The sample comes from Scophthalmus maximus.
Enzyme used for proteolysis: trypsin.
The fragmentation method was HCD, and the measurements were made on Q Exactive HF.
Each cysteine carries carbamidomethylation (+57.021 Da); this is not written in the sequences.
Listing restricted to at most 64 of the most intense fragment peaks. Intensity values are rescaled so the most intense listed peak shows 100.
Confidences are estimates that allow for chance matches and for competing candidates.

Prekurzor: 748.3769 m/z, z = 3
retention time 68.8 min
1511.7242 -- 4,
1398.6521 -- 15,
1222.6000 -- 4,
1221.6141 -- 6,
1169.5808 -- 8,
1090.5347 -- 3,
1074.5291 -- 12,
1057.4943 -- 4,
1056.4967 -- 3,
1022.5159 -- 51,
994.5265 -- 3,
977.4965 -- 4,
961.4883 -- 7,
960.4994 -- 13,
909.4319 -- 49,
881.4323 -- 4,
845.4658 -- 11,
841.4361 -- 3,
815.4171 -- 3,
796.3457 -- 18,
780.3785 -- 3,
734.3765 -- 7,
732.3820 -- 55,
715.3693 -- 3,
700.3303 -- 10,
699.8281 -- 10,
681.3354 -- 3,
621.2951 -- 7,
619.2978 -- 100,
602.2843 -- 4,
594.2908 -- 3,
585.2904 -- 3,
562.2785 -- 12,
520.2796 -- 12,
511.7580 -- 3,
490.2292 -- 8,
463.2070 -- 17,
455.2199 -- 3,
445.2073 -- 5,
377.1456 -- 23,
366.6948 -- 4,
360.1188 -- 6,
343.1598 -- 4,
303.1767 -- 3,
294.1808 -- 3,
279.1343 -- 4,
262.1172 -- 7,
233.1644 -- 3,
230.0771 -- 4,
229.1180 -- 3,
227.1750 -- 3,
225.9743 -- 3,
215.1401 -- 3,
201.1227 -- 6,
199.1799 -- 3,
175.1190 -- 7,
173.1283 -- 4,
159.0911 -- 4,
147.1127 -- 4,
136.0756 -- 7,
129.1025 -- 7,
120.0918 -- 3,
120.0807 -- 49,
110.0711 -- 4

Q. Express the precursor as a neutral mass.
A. First m/z − 1.00728, then × 3: 2242.109 Da.

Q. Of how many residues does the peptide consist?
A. 19 amino acid residues.

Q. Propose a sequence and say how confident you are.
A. LEVHDSDIIFNDLLGVCQR
Posterior probability: 0.99

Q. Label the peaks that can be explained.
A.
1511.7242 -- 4 b13,
1398.6521 -- 15 b12,
1222.6000 -- 4 ?,
1221.6141 -- 6 y10,
1169.5808 -- 8 b10,
1090.5347 -- 3 ?,
1074.5291 -- 12 y9,
1057.4943 -- 4 y9-NH3,
1056.4967 -- 3 ?,
1022.5159 -- 51 b9,
994.5265 -- 3 a9,
977.4965 -- 4 ?,
961.4883 -- 7 ?,
960.4994 -- 13 y8,
909.4319 -- 49 b8,
881.4323 -- 4 a8,
845.4658 -- 11 y7,
841.4361 -- 3 b15²⁺,
815.4171 -- 3 ?,
796.3457 -- 18 b7,
780.3785 -- 3 ?,
734.3765 -- 7 ?,
732.3820 -- 55 y6,
715.3693 -- 3 ?,
700.3303 -- 10 b12²⁺ iso1,
699.8281 -- 10 b12²⁺,
681.3354 -- 3 ?,
621.2951 -- 7 ?,
619.2978 -- 100 y5,
602.2843 -- 4 ?,
594.2908 -- 3 b5,
585.2904 -- 3 b10²⁺,
562.2785 -- 12 y4,
520.2796 -- 12 ?,
511.7580 -- 3 b9²⁺,
490.2292 -- 8 IFND internal,
463.2070 -- 17 y3,
455.2199 -- 3 b8²⁺,
445.2073 -- 5 ?,
377.1456 -- 23 FND internal,
366.6948 -- 4 y6²⁺,
360.1188 -- 6 ?,
343.1598 -- 4 NDL internal,
303.1767 -- 3 y2,
294.1808 -- 3 ?,
279.1343 -- 4 ?,
262.1172 -- 7 FN internal,
233.1644 -- 3 ?,
230.0771 -- 4 ND internal,
229.1180 -- 3 EV internal,
227.1750 -- 3 II internal,
225.9743 -- 3 ?,
215.1401 -- 3 a2,
201.1227 -- 6 EV-CO internal,
199.1799 -- 3 II-CO internal,
175.1190 -- 7 y1,
173.1283 -- 4 ?,
159.0911 -- 4 ?,
147.1127 -- 4 ?,
136.0756 -- 7 ?,
129.1025 -- 7 ?,
120.0918 -- 3 ?,
120.0807 -- 49 imm F,
110.0711 -- 4 imm H

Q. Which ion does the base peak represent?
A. Assignment for m/z 619.2978: y5, i.e. the last 5 residues (GVCQR), charge 1+.